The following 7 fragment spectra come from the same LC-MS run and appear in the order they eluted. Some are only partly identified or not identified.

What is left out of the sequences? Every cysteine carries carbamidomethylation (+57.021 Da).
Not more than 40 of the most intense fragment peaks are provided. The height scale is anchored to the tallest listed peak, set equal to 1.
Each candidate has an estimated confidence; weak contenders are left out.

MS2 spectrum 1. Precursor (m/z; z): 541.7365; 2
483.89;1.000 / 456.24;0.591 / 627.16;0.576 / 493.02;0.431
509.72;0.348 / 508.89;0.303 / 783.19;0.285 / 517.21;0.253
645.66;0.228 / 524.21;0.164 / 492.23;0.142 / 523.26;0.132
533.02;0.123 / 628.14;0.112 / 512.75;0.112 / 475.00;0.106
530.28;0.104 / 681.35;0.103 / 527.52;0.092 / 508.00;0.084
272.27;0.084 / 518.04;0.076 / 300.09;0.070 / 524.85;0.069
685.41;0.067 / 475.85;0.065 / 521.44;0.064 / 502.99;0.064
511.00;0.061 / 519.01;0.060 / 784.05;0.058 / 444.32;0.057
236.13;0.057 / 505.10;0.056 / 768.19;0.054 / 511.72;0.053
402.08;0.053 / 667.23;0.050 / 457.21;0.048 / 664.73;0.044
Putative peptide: WIRPQSS(ph)E - 75%; WIRPQS(ph)SE - 20%
These differ only in where the modification sits.
Peak identities for the first candidate:
483.89;1.000 [unassigned] / 456.24;0.591 [b3] / 627.16;0.576 [y5] / 493.02;0.431 [prec-H3PO4++]
509.72;0.348 [unassigned] / 508.89;0.303 [unassigned] / 783.19;0.285 [y6] / 517.21;0.253 [unassigned]
645.66;0.228 [unassigned] / 524.21;0.164 [unassigned] / 492.23;0.142 [unassigned] / 523.26;0.132 [unassigned]
533.02;0.123 [prec-H2O++] / 628.14;0.112 [y5 isotope] / 512.75;0.112 [unassigned] / 475.00;0.106 [unassigned]
530.28;0.104 [y4] / 681.35;0.103 [b5] / 527.52;0.092 [unassigned] / 508.00;0.084 [unassigned]
272.27;0.084 [a2] / 518.04;0.076 [unassigned] / 300.09;0.070 [b2] / 524.85;0.069 [unassigned]
685.41;0.067 [y6-H3PO4] / 475.85;0.065 [unassigned] / 521.44;0.064 [unassigned] / 502.99;0.064 [unassigned]
511.00;0.061 [unassigned] / 519.01;0.060 [unassigned] / 784.05;0.058 [y6 isotope] / 444.32;0.057 [unassigned]
236.13;0.057 [unassigned] / 505.10;0.056 [unassigned] / 768.19;0.054 [unassigned] / 511.72;0.053 [unassigned]
402.08;0.053 [y3] / 667.23;0.050 [unassigned] / 457.21;0.048 [b3 isotope] / 664.73;0.044 [unassigned]

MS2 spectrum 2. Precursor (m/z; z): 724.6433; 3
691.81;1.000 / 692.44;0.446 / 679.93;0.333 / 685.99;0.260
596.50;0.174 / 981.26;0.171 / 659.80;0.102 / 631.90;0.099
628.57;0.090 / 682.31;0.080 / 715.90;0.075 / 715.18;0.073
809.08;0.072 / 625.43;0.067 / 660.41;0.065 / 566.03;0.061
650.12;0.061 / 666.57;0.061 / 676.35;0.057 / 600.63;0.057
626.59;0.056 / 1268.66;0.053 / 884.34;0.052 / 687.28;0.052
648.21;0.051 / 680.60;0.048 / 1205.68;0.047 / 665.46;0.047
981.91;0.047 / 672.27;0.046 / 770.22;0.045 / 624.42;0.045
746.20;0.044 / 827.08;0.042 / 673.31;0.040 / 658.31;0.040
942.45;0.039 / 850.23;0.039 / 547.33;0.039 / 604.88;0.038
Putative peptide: S(ph)AASREDLAGPDIGAS(ph)PQGGR - 50%; SAAS(ph)REDLAGPDIGAS(ph)PQGGR - 40%
These differ only in where the modification sits.
Peak identities for the first candidate:
691.81;1.000 [prec-H3PO4+++] / 692.44;0.446 [unassigned] / 679.93;0.333 [unassigned] / 685.99;0.260 [unassigned]
596.50;0.174 [y12++] / 981.26;0.171 [b9] / 659.80;0.102 [unassigned] / 631.90;0.099 [y13++]
628.57;0.090 [unassigned] / 682.31;0.080 [b13++ or b6] / 715.90;0.075 [unassigned] / 715.18;0.073 [unassigned]
809.08;0.072 [y8] / 625.43;0.067 [unassigned] / 660.41;0.065 [unassigned] / 566.03;0.061 [unassigned]
650.12;0.061 [unassigned] / 666.57;0.061 [unassigned] / 676.35;0.057 [unassigned] / 600.63;0.057 [unassigned]
626.59;0.056 [unassigned] / 1268.66;0.053 [unassigned] / 884.34;0.052 [unassigned] / 687.28;0.052 [unassigned]
648.21;0.051 [unassigned] / 680.60;0.048 [unassigned] / 1205.68;0.047 [unassigned] / 665.46;0.047 [unassigned]
981.91;0.047 [unassigned] / 672.27;0.046 [unassigned] / 770.22;0.045 [unassigned] / 624.42;0.045 [unassigned]
746.20;0.044 [unassigned] / 827.08;0.042 [unassigned] / 673.31;0.040 [unassigned] / 658.31;0.040 [unassigned]
942.45;0.039 [b18++] / 850.23;0.039 [unassigned] / 547.33;0.039 [y12-H3PO4++] / 604.88;0.038 [unassigned]

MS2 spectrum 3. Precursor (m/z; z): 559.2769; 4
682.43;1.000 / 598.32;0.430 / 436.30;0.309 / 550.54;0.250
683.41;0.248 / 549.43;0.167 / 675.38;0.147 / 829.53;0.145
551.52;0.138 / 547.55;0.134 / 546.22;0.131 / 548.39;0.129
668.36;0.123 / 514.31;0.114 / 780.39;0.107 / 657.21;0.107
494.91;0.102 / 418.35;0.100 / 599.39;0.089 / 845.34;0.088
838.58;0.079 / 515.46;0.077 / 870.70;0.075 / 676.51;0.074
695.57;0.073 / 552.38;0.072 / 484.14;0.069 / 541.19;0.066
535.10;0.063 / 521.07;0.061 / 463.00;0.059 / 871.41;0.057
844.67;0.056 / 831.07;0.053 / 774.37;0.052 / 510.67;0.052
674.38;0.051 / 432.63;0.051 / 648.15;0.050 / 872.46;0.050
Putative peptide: S(ph)ETAPAASSTLVPAPVEKPSSK - 45%; SET(ph)APAASSTLVPAPVEKPSSK - 15%; SETAPAAS(ph)STLVPAPVEKPSSK - 10%; SETAPAASS(ph)TLVPAPVEKPSSK - 10%
These differ only in where the modification sits.
Peak identities for the first candidate:
682.43;1.000 [b14++] / 598.32;0.430 [b12++] / 436.30;0.309 [y8++] / 550.54;0.250 [unassigned]
683.41;0.248 [unassigned] / 549.43;0.167 [unassigned] / 675.38;0.147 [y6] / 829.53;0.145 [unassigned]
551.52;0.138 [unassigned] / 547.55;0.134 [unassigned] / 546.22;0.131 [y5] / 548.39;0.129 [unassigned]
668.36;0.123 [unassigned] / 514.31;0.114 [unassigned] / 780.39;0.107 [b16++] / 657.21;0.107 [unassigned]
494.91;0.102 [unassigned] / 418.35;0.100 [y4] / 599.39;0.089 [unassigned] / 845.34;0.088 [b17++]
838.58;0.079 [unassigned] / 515.46;0.077 [unassigned] / 870.70;0.075 [unassigned] / 676.51;0.074 [y6 isotope]
695.57;0.073 [unassigned] / 552.38;0.072 [unassigned] / 484.14;0.069 [unassigned] / 541.19;0.066 [unassigned]
535.10;0.063 [unassigned] / 521.07;0.061 [unassigned] / 463.00;0.059 [unassigned] / 871.41;0.057 [y8]
844.67;0.056 [unassigned] / 831.07;0.053 [unassigned] / 774.37;0.052 [y7] / 510.67;0.052 [unassigned]
674.38;0.051 [unassigned] / 432.63;0.051 [unassigned] / 648.15;0.050 [unassigned] / 872.46;0.050 [unassigned]

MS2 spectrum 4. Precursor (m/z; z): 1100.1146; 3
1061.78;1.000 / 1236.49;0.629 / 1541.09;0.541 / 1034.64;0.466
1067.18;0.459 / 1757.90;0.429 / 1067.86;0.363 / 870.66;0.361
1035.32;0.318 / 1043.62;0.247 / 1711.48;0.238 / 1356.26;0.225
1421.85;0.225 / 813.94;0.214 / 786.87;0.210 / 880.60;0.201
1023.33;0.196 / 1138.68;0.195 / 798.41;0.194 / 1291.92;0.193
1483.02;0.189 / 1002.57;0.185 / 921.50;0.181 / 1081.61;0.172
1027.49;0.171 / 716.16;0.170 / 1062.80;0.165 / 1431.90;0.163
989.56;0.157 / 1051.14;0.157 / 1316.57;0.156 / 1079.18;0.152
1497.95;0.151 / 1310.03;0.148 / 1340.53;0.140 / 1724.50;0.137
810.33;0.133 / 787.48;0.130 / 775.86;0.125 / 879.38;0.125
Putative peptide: LASNALQEPSSFRADGIPNDS(ph)SDS(ph)EMEDR - 20%; LASNALQEPSSFRADGIPNDSS(ph)DS(ph)EMEDR - 20%; LASNALQEPSSFRADGIPNDS(ph)S(ph)DSEMEDR - 15%
These differ only in where the modification sits.
Peak identities for the first candidate:
1061.78;1.000 [unassigned] / 1236.49;0.629 [y21++] / 1541.09;0.541 [y12] / 1034.64;0.466 [unassigned]
1067.18;0.459 [prec-H3PO4+++] / 1757.90;0.429 [b17] / 1067.86;0.363 [unassigned] / 870.66;0.361 [b17-H2O++]
1035.32;0.318 [unassigned] / 1043.62;0.247 [unassigned] / 1711.48;0.238 [y14] / 1356.26;0.225 [unassigned]
1421.85;0.225 [y24++] / 813.94;0.214 [b16-H2O++] / 786.87;0.210 [unassigned] / 880.60;0.201 [unassigned]
1023.33;0.196 [unassigned] / 1138.68;0.195 [unassigned] / 798.41;0.194 [unassigned] / 1291.92;0.193 [y22-H2O++]
1483.02;0.189 [unassigned] / 1002.57;0.185 [unassigned] / 921.50;0.181 [unassigned] / 1081.61;0.172 [b11-NH3]
1027.49;0.171 [y17++] / 716.16;0.170 [unassigned] / 1062.80;0.165 [unassigned] / 1431.90;0.163 [unassigned]
989.56;0.157 [unassigned] / 1051.14;0.157 [unassigned] / 1316.57;0.156 [unassigned] / 1079.18;0.152 [unassigned]
1497.95;0.151 [unassigned] / 1310.03;0.148 [unassigned] / 1340.53;0.140 [unassigned] / 1724.50;0.137 [unassigned]
810.33;0.133 [b8-NH3] / 787.48;0.130 [unassigned] / 775.86;0.125 [unassigned] / 879.38;0.125 [b17++]

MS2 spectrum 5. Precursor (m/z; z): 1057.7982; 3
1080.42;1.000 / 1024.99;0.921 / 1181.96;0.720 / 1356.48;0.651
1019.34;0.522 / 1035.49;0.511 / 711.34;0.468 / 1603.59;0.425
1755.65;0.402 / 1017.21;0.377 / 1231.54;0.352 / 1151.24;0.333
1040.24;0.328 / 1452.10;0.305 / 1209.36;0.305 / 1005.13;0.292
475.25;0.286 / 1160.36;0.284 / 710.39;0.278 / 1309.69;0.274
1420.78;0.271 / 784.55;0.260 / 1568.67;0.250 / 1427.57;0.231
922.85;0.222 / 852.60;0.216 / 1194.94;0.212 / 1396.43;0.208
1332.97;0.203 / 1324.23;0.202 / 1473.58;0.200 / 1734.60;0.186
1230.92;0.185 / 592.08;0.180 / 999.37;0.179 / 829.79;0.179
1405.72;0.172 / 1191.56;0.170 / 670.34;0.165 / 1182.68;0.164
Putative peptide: GHTQTWPDTSS(ph)PEVMQTQVES(ph)PLLQSK - 75%; GHTQTWPDTS(ph)SPEVMQTQVES(ph)PLLQSK - 10%
These differ only in where the modification sits.
Peak identities for the first candidate:
1080.42;1.000 [y9] / 1024.99;0.921 [prec-H3PO4+++] / 1181.96;0.720 [unassigned] / 1356.48;0.651 [b24-H3PO4++]
1019.34;0.522 [unassigned] / 1035.49;0.511 [unassigned] / 711.34;0.468 [b6] / 1603.59;0.425 [b14]
1755.65;0.402 [unassigned] / 1017.21;0.377 [unassigned] / 1231.54;0.352 [unassigned] / 1151.24;0.333 [unassigned]
1040.24;0.328 [unassigned] / 1452.10;0.305 [unassigned] / 1209.36;0.305 [unassigned] / 1005.13;0.292 [unassigned]
475.25;0.286 [y4] / 1160.36;0.284 [b20++] / 710.39;0.278 [unassigned] / 1309.69;0.274 [y11]
1420.78;0.271 [b25-H3PO4++] / 784.55;0.260 [unassigned] / 1568.67;0.250 [y13] / 1427.57;0.231 [unassigned]
922.85;0.222 [b16-H2O++] / 852.60;0.216 [unassigned] / 1194.94;0.212 [b21-H3PO4++] / 1396.43;0.208 [unassigned]
1332.97;0.203 [unassigned] / 1324.23;0.202 [y22++] / 1473.58;0.200 [unassigned] / 1734.60;0.186 [b15]
1230.92;0.185 [y21++] / 592.08;0.180 [unassigned] / 999.37;0.179 [unassigned] / 829.79;0.179 [unassigned]
1405.72;0.172 [b24++] / 1191.56;0.170 [y10-NH3] / 670.34;0.165 [y12-H3PO4++] / 1182.68;0.164 [y20++]

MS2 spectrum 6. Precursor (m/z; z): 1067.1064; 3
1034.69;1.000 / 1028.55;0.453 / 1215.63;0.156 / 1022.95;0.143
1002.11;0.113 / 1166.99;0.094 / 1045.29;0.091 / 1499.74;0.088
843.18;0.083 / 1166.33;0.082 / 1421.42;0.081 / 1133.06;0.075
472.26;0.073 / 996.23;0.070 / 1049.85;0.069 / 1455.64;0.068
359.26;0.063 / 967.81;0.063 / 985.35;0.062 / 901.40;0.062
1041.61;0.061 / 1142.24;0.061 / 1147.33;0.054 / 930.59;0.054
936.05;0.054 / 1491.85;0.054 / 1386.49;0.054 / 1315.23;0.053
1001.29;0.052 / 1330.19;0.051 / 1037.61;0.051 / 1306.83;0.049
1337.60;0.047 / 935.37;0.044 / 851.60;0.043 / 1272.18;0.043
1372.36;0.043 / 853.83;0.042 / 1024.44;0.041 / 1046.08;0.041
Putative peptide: LSLNNDIFEADS(ph)DS(ph)DQQSDTKEDISPR - 30%; LSLNNDIFEADS(ph)DSDQQS(ph)DTKEDISPR - 25%; LSLNNDIFEADS(ph)DSDQQSDT(ph)KEDISPR - 15%; LSLNNDIFEADSDS(ph)DQQS(ph)DTKEDISPR - 10%
These differ only in where the modification sits.
Peak identities for the first candidate:
1034.69;1.000 [prec-H3PO4+++] / 1028.55;0.453 [y18-H3PO4++ or b9-H2O] / 1215.63;0.156 [y20++] / 1022.95;0.143 [unassigned]
1002.11;0.113 [unassigned] / 1166.99;0.094 [unassigned] / 1045.29;0.091 [unassigned] / 1499.74;0.088 [y25++]
843.18;0.083 [y14++] / 1166.33;0.082 [y20-H3PO4++] / 1421.42;0.081 [b24++] / 1133.06;0.075 [y19-H2O++]
472.26;0.073 [y4] / 996.23;0.070 [unassigned] / 1049.85;0.069 [unassigned] / 1455.64;0.068 [b25-H2O++]
359.26;0.063 [y3] / 967.81;0.063 [unassigned] / 985.35;0.062 [unassigned] / 901.40;0.062 [unassigned]
1041.61;0.061 [unassigned] / 1142.24;0.061 [y19++] / 1147.33;0.054 [unassigned] / 930.59;0.054 [unassigned]
936.05;0.054 [unassigned] / 1491.85;0.054 [unassigned] / 1386.49;0.054 [unassigned] / 1315.23;0.053 [unassigned]
1001.29;0.052 [unassigned] / 1330.19;0.051 [unassigned] / 1037.61;0.051 [unassigned] / 1306.83;0.049 [b22++]
1337.60;0.047 [y23-H3PO4++] / 935.37;0.044 [y16-H3PO4++] / 851.60;0.043 [unassigned] / 1272.18;0.043 [y21++]
1372.36;0.043 [b24-H3PO4++] / 853.83;0.042 [unassigned] / 1024.44;0.041 [unassigned] / 1046.08;0.041 [unassigned]

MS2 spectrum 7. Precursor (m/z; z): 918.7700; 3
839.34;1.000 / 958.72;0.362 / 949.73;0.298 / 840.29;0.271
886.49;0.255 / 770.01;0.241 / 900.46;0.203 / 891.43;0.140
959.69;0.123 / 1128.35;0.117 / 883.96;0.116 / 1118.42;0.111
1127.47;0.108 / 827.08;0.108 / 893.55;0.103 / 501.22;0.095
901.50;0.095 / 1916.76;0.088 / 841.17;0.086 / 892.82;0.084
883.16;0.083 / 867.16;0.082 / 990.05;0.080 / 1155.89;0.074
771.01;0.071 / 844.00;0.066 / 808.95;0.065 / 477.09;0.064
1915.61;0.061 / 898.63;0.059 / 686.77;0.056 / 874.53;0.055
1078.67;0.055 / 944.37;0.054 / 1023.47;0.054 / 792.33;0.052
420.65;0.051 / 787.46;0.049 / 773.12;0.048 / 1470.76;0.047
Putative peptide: S(ph)FSMQDLTLIRDEDALPLQGPDGR - 50%; SFS(ph)MQDLTLIRDEDALPLQGPDGR - 35%; SFSMQDLT(ph)LIRDEDALPLQGPDGR - 5%
These differ only in where the modification sits.
Peak identities for the first candidate:
839.34;1.000 [y8] / 958.72;0.362 [b16++] / 949.73;0.298 [b16-H2O++ or b16-NH3++] / 840.29;0.271 [y8 isotope]
886.49;0.255 [prec-H3PO4+++] / 770.01;0.241 [y14++] / 900.46;0.203 [unassigned] / 891.43;0.140 [unassigned]
959.69;0.123 [unassigned] / 1128.35;0.117 [unassigned] / 883.96;0.116 [unassigned] / 1118.42;0.111 [b10-H3PO4 or b19-H2O++]
1127.47;0.108 [b19++] / 827.08;0.108 [unassigned] / 893.55;0.103 [unassigned] / 501.22;0.095 [y5]
901.50;0.095 [unassigned] / 1916.76;0.088 [b16 isotope] / 841.17;0.086 [unassigned] / 892.82;0.084 [b15-H2O++]
883.16;0.083 [y16++] / 867.16;0.082 [unassigned] / 990.05;0.080 [unassigned] / 1155.89;0.074 [unassigned]
771.01;0.071 [unassigned] / 844.00;0.066 [unassigned] / 808.95;0.065 [b13++] / 477.09;0.064 [unassigned]
1915.61;0.061 [b16] / 898.63;0.059 [unassigned] / 686.77;0.056 [b11++] / 874.53;0.055 [unassigned]
1078.67;0.055 [b19-H3PO4++] / 944.37;0.054 [unassigned] / 1023.47;0.054 [y10] / 792.33;0.052 [unassigned]
420.65;0.051 [y8++] / 787.46;0.049 [unassigned] / 773.12;0.048 [unassigned] / 1470.76;0.047 [unassigned]

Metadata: The sample material stems from Mus musculus. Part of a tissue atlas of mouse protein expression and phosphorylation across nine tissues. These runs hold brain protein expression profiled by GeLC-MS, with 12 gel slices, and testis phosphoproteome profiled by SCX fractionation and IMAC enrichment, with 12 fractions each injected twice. Tissue protein extracts separated by SDS-PAGE (65 µg), gel slices digested in-gel with trypsin; phosphopeptides enriched by SCX fractionation and IMAC; LC-MS/MS on LTQ-Velos-Orbitrap. Conditions of this sample: run type: fraction series; material: testis; extract: phosphopeptides, SCX-IMAC enrichment; fraction: 6. The sample was digested using trypsin. Fragmentation mode: CID. Low-resolution MS/MS; allow 0.5 m/z on fragment masses.